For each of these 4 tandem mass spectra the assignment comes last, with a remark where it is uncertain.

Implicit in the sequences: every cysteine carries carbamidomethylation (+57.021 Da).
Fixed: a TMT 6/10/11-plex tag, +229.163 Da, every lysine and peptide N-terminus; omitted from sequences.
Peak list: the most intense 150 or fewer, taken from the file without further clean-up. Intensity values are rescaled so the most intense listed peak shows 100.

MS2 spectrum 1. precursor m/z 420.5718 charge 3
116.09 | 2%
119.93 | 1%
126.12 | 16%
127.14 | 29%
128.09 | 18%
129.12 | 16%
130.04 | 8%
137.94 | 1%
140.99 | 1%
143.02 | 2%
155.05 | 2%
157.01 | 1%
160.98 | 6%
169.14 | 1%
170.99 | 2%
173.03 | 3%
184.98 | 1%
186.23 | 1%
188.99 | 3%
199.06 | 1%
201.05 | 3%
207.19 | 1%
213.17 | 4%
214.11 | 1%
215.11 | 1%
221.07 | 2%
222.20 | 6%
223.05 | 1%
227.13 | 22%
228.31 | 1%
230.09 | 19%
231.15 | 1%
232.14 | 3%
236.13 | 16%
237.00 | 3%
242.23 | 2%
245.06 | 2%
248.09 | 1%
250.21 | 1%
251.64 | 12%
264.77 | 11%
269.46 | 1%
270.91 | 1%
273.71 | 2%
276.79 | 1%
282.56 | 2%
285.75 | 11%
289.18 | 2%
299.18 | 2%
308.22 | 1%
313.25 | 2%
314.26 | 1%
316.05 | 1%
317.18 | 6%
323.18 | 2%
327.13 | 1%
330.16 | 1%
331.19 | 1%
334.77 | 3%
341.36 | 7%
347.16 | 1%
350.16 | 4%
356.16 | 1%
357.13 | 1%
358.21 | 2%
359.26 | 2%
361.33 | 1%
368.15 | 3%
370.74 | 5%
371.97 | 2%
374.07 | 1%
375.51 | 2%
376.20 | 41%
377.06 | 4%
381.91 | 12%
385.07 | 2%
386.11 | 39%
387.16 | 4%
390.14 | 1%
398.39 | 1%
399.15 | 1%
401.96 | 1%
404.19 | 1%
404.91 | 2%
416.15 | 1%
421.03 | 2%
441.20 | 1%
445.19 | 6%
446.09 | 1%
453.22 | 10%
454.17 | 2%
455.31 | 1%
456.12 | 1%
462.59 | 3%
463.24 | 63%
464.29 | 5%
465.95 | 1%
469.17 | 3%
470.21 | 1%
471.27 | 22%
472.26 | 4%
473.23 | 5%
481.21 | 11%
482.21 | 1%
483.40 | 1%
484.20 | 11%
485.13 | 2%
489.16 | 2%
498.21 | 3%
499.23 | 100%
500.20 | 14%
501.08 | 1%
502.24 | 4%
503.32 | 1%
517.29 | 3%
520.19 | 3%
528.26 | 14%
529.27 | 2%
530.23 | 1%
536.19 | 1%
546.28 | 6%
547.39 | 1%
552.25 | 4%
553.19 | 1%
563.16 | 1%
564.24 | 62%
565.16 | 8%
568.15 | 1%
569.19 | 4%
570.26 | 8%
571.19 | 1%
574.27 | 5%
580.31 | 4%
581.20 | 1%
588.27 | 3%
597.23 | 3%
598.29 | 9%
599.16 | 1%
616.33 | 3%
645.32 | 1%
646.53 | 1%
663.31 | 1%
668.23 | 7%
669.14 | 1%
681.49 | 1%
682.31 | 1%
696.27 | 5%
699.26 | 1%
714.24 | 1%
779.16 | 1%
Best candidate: SS[+79.9663]LVTSK (very likely, 90%); alternatively S[+79.9663]SLVTSK (long shot, 5%)
Matched peaks for the leading candidate:
317.18 b(1)
376.20 y(1)
377.06 y(1) isotope
386.11 b(2)-H3PO4
387.16 b(2)-H3PO4 isotope
445.19 y(2)-H2O
446.09 y(2)-H2O isotope
463.24 y(2)
464.29 y(2) isotope
484.20 b(2)
485.13 b(2) isotope
499.23 b(3)-H3PO4
500.20 b(3)-H3PO4 isotope
546.28 y(3)-H2O
547.39 y(3)-H2O isotope
564.24 y(3)
565.16 y(3) isotope
569.19 a(3)
597.23 b(3)
598.29 b(4)-H3PO4
599.16 b(4)-H3PO4 isotope
696.27 b(4)

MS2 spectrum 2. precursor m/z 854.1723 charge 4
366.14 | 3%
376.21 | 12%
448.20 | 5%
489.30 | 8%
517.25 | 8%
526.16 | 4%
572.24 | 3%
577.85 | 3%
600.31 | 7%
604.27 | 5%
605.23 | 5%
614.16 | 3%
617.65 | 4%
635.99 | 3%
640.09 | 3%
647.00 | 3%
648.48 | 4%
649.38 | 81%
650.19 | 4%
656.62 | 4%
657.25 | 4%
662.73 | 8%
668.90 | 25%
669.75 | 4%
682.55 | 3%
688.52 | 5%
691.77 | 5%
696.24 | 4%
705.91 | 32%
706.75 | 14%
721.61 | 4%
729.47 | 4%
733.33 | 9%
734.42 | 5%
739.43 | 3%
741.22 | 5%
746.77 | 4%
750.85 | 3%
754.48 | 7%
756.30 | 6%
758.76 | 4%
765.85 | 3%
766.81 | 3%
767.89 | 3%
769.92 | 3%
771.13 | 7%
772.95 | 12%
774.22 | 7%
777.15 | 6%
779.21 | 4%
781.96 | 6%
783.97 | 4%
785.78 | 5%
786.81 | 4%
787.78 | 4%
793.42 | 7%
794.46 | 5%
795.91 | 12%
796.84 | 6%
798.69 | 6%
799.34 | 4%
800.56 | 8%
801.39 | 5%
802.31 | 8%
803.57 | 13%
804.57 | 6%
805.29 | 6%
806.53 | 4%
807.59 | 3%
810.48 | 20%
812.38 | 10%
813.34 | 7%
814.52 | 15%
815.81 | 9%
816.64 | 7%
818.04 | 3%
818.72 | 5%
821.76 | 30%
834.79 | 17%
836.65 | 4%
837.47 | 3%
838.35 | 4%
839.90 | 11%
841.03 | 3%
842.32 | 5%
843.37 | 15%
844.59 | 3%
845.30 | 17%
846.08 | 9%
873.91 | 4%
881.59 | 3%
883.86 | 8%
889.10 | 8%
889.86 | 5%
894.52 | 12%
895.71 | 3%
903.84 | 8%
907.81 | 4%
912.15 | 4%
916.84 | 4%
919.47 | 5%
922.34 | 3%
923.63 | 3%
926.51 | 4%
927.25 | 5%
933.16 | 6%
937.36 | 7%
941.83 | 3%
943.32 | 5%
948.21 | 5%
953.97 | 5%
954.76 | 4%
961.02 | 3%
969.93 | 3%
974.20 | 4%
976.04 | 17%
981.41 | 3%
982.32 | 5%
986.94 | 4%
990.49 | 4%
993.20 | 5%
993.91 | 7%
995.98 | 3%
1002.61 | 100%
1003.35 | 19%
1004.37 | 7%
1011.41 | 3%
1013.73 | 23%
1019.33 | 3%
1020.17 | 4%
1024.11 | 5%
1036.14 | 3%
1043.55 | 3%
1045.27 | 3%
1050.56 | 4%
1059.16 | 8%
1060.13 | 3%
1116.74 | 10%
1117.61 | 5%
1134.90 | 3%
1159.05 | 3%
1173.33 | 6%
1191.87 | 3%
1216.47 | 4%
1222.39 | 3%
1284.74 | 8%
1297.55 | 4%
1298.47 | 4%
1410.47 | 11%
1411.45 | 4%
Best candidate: HVM[+15.9949]S[+79.9663]DSSLDLPTVSGQHPPAADIEDLK (toss-up, 40%); alternatively HVM[+15.9949]SDS[+79.9663]SLDLPTVSGQHPPAADIEDLK (long shot, 30%); alternatively HVM[+15.9949]SDSS[+79.9663]LDLPTVSGQHPPAADIEDLK (long shot, 25%)
Matched peaks for the leading candidate:
376.21 y(1)
489.30 y(2)
604.27 y(3)
649.38 b(9) 2+ or y(10) 2+
668.90 y(17) 3+
733.33 y(4)
810.48 y(13) 2+
894.52 b(23) 3+ or y(15)-H2O 2+
903.84 y(15) 2+
976.04 b(25) 3+
982.32 b(6)
1002.61 y(17) 2+
1013.73 b(26) 3+
1059.16 y(18) 2+ or b(17) 2+
1116.74 y(19) 2+
1410.47 b(10)
1411.45 b(10) isotope

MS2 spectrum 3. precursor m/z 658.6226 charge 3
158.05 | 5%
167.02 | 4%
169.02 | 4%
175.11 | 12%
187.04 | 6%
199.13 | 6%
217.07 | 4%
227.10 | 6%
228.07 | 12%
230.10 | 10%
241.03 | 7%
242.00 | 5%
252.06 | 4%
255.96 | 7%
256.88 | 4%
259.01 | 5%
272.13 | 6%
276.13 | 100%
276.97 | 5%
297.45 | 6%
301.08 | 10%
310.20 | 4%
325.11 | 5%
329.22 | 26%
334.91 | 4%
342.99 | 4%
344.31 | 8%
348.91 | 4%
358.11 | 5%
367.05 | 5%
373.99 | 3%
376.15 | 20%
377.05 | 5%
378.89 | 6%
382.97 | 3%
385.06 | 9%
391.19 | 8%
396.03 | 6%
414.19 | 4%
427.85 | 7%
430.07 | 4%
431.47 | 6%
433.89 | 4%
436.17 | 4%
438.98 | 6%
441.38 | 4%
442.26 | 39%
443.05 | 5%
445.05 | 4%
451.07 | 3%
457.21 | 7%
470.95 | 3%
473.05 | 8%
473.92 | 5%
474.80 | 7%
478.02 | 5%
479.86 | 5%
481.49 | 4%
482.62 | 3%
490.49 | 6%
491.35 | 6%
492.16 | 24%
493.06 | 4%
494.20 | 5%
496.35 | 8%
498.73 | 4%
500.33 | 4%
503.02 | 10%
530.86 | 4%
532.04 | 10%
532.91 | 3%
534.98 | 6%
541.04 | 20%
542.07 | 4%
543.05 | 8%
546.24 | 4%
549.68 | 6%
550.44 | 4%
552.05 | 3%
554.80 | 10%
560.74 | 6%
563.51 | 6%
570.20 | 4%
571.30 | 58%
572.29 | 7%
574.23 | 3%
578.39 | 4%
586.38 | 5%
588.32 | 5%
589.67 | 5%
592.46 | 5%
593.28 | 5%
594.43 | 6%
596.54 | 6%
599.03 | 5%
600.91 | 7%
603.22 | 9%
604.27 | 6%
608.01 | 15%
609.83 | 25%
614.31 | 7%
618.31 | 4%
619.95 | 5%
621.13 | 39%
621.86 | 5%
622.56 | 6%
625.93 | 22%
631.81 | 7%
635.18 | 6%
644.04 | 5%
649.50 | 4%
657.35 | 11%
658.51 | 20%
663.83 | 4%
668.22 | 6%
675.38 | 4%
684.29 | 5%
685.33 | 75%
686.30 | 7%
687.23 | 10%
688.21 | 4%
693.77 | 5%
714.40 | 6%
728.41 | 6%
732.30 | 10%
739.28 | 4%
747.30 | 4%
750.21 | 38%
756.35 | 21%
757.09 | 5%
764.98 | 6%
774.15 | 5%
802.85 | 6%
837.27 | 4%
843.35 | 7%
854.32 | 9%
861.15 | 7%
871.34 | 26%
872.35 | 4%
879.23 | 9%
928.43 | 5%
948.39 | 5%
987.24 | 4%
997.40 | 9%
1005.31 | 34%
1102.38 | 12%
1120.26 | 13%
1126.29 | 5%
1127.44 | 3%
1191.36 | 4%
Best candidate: VIENADGS[+79.9663]EEETDTR (near certain, 99%)
Matched peaks:
175.11 y(1)
276.13 y(2)
301.08 a(1)
329.22 b(1)
391.19 y(3)
442.26 b(2)
492.16 y(4)
493.06 y(4) isotope
571.30 b(3)
572.29 b(3) isotope
603.22 y(5)-H2O
609.83 y(10) 2+
621.13 y(5)
625.93 prec-H3PO4 3+
685.33 b(4)
686.30 b(4) isotope
732.30 y(6)-H2O
750.21 y(6)
756.35 b(5)
854.32 b(6)-NH3
871.34 b(6)
872.35 b(6) isotope
879.23 y(7)
928.43 b(7)
997.40 b(8)-H3PO4
1005.31 y(9)-H3PO4
1191.36 y(11)-H3PO4

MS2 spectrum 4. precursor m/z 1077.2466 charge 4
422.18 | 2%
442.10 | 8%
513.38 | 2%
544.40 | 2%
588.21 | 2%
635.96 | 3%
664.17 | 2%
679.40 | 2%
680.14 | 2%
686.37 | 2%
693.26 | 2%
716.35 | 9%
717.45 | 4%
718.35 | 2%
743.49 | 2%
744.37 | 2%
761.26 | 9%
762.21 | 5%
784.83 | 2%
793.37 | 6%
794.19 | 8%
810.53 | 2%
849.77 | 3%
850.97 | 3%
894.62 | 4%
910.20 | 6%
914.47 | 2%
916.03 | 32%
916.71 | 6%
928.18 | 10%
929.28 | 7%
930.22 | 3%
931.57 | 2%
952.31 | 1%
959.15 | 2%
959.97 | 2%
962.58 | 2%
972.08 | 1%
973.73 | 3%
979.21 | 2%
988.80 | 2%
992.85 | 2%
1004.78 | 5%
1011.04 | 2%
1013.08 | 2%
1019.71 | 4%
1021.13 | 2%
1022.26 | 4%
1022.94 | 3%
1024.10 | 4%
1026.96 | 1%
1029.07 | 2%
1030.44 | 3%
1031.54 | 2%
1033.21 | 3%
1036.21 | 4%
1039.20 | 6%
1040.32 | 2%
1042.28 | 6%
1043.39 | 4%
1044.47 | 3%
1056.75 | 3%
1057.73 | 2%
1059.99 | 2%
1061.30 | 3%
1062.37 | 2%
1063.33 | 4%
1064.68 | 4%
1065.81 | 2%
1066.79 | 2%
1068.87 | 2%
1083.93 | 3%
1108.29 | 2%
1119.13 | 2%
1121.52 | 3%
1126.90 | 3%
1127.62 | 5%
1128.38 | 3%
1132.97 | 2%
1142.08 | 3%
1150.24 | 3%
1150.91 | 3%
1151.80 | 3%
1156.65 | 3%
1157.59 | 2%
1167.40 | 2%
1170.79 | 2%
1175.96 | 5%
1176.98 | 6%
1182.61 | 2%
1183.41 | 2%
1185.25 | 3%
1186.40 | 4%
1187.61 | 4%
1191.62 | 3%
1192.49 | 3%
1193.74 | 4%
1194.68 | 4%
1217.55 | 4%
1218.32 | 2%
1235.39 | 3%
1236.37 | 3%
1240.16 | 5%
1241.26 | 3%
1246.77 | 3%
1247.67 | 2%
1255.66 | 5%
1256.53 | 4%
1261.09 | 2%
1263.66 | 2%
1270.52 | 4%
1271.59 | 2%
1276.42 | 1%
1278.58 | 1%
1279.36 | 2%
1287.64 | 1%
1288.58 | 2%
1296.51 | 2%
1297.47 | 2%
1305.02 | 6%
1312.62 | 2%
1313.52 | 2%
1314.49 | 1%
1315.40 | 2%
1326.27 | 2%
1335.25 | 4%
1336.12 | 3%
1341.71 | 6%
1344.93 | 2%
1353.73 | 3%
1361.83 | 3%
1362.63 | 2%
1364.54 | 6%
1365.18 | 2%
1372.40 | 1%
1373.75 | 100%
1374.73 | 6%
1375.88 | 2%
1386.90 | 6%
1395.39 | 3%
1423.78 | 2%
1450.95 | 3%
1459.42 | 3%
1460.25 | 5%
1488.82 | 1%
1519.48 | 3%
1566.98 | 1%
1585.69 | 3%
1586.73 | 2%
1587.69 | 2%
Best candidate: none found

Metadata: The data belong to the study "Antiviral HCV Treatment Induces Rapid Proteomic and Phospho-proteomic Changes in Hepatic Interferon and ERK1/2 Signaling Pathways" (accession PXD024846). The sample material stems from Homo sapiens. These spectra were measured on Orbitrap Fusion. Low-resolution MS/MS; allow 0.5 m/z on fragment masses.